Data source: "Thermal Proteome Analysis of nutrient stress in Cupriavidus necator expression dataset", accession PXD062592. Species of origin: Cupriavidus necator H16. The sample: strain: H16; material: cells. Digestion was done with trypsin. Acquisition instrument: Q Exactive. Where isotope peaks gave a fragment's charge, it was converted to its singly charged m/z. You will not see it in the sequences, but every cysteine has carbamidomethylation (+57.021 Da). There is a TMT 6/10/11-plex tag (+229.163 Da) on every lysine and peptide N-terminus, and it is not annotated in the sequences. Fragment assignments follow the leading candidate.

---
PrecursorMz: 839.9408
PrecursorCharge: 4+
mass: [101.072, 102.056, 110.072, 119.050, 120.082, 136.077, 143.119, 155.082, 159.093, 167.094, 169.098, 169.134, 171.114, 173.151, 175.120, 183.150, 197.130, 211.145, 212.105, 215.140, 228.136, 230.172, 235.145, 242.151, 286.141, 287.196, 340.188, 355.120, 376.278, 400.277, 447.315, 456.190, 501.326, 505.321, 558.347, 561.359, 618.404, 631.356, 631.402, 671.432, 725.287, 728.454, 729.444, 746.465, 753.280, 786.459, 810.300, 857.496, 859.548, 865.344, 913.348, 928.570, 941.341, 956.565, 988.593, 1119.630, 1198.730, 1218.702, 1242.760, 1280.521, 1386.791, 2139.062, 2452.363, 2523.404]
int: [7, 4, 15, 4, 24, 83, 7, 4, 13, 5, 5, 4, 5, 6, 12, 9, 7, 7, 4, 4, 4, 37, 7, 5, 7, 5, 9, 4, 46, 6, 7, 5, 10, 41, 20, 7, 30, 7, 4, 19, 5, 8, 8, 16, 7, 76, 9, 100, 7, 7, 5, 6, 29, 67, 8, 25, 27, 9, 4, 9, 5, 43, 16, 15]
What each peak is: 376.278 y1+ +K; 505.321 y2+ +E; 618.404 y3+ +I; 746.465 y4+ +Q; 859.548 y5+ +I; 988.593 y6+ +E; 1198.730 y8+ +PI; 1386.791 y10+ +GM; 2139.062 y16+; 287.196 b1+ +G; 400.277 b2+ +L; 501.326 b3+ +T; 558.347 b4+ +G; 671.432 b5+ +L; 786.459 b6+ +D; 857.496 b7+ +A; 956.565 b8+ +V; 1119.630 b9+ +Y; 1218.702 b10+ +V; 728.454 y4-H2O+; 729.444 y4-NH3+; 928.570 a8+; 143.119 GL-CO internal; 155.082 PG internal; 169.134 VP-CO internal; 171.114 GL internal; 183.150 PI-CO internal; 197.130 VP internal; 211.145 PI internal; 215.140 LT internal; 242.151 IQ internal; 286.141 GLD internal; 340.188 PIE internal; 355.120 CHG internal; 456.190 PGWD internal; 753.280 PGWDCH internal; 101.072 immonium Q; 102.056 immonium E; 110.072 immonium H; 136.077 immonium Y; 159.093 immonium W; 230.172 intact tag
Matches:
- GLTGLDAVYVPGWDCHGMPIEIQIEK, 99%
Modifications: only the fixed ones
Molecular formula: C146[13C]8H240N34[15N]2O43S2
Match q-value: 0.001
Residues whose order the peaks leave open: P11-H16, G17-M18, P19-I20